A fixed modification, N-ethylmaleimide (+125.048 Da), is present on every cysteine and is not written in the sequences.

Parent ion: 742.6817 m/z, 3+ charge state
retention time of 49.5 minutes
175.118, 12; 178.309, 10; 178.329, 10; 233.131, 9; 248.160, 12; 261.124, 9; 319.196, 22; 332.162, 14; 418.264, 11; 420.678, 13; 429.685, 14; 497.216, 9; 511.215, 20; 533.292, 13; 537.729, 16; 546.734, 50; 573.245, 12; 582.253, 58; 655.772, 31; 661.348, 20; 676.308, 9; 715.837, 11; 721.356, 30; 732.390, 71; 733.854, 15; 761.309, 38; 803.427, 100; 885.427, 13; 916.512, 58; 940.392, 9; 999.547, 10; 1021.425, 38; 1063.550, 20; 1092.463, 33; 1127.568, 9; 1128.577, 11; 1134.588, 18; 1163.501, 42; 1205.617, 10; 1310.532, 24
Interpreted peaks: 248.160 -> y2 | 319.196 -> y3 | 418.264 -> y4 | 533.292 -> y5 | 661.348 -> y6 | 732.390 -> y7 | 803.427 -> y8 | 916.512 -> y9 | 1063.550 -> y10 | 1134.588 -> y11 | 1205.617 -> y12 | 761.309 -> b7 | 429.685 -> b8 2+ | 1021.425 -> b9 | 511.215 -> b9 2+ | 1092.463 -> b10 | 546.734 -> b10 2+ | 1163.501 -> b11 | 582.253 -> b11 2+ | 1310.532 -> b12 | 655.772 -> b12 2+ | 999.547 -> y10-CH4SO | 420.678 -> b8-H2O 2+ | 537.729 -> b10-H2O 2+ | 573.245 -> b11-H2O 2+ | 721.356 -> parent-CH4SO 3+ | 233.131 -> int(PY-CO) | 261.124 -> int(PY) | 332.162 -> int(PYA)
Proposed sequence: ADRDESSPYAAM(ox)LAAQDVATK
Reliability: confident, 99%
Not ruled out: none in contention
PTMs: oxidation on M12
Monoisotopic mass: 2225.0270 Da
Mass error: -1.7 ppm
Residues whose order the peaks leave open: A1-S7, T20-K21

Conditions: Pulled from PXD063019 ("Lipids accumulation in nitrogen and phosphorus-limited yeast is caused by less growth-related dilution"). Species listed for the study: Yarrowia lipolytica and Rhodotorula toruloides. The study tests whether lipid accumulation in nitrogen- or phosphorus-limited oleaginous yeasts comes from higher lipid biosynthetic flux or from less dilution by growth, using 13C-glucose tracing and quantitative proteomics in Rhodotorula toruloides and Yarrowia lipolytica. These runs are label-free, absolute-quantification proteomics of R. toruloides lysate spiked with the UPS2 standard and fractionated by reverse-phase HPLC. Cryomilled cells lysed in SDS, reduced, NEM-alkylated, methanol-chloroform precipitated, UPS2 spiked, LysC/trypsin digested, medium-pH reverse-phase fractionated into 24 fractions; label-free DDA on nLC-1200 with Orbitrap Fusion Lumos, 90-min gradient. Enzyme: trypsin. The experiment used HCD for fragmentation.